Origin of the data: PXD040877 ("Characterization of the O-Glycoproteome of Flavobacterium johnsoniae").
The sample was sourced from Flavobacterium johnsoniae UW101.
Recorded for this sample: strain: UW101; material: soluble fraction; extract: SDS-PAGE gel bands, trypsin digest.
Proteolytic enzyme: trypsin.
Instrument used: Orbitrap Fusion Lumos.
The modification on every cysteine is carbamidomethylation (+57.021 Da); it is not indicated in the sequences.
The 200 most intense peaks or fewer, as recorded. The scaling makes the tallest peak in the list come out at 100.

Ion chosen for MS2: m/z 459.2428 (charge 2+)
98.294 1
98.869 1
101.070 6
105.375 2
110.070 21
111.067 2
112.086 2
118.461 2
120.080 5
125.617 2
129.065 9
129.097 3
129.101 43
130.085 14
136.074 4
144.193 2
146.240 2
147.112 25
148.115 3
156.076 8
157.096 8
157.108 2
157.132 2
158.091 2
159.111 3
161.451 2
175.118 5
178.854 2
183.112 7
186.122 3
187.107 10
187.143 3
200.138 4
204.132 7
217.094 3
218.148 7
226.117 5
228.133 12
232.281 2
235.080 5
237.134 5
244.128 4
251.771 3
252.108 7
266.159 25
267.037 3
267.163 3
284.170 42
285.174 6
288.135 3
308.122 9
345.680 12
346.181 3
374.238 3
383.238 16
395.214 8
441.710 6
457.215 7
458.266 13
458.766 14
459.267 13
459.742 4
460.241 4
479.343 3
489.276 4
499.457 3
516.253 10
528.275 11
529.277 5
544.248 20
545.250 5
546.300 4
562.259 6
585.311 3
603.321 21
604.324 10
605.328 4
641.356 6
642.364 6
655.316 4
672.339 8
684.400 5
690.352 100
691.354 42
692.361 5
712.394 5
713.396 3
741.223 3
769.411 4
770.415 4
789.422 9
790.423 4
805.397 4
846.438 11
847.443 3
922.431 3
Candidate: AGVSGYVHK
Assignment confidence: 99%
Other contenders: -
Mods: none
Formula: C41H64N12O12
Theoretical neutral mass: 916.4767 Da
Error: -6.1 ppm
Cleavages seen: 8 of 8
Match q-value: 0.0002
Taxon: Flavobacterium johnsoniae
Order not fixed by the main ion series: none
Peak annotations: y6 690.35; y1-H2O 129.10; y2 284.17; y6+i 691.35; y1 147.11; y2-H2O 266.16; imm. H 110.07; y5 603.32; y3 383.24; y1-NH3 130.09; b3 228.13; y6(2+) 345.68; y8 846.44; int(VS) 187.11; y5+i 604.32; int(SGY) 308.12; b2 129.07; y7 789.42; int(GV) 157.10; y6-H2O 672.34; y7(2+) 395.21; int(GYVH) 457.22; a2 101.07; y2+i 285.17; int(GVS-H2O) 226.12; int(VH) 237.13; y6+2i 692.36; y4 546.30; int(GVS) 244.13; a3 200.14; imm. Y 136.07; y7+i 790.42; y5+2i 605.33; int(VS-CO) 159.11; y2-H2O+i 267.16; y6(2+)+i 346.18; y8+i 847.44; y1+i 148.12
Further peaks fit a co-eluting peptide: RIEEIAGK [z=2] - y2 204.13; b4 528.28; b5 641.36; b6 712.39; b7 769.41